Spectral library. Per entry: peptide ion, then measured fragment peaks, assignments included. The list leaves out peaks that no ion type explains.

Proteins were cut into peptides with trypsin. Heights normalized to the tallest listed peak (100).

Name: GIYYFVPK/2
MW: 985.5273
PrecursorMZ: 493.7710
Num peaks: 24
101.108 1 imm. K
120.081 14 imm. F
129.102 15 y1-H2O
130.086 7 y1-NH3
136.076 80 imm. Y
143.118 100 a2
147.113 13 y1
169.133 5 internal VP-CO
171.113 13 b2
197.128 3 internal VP
226.155 11 y2-H2O
244.165 93 y2
283.143 8 internal YF-CO
299.138 27 internal YY-CO
311.138 10 internal YF
327.133 44 internal YY
334.175 2 b3
343.233 8 y3
410.206 3 internal YFV
474.201 31 internal YYF
490.302 13 y4
573.269 3 internal YYFV
653.363 15 y5
816.428 15 y6
How sure: 0.99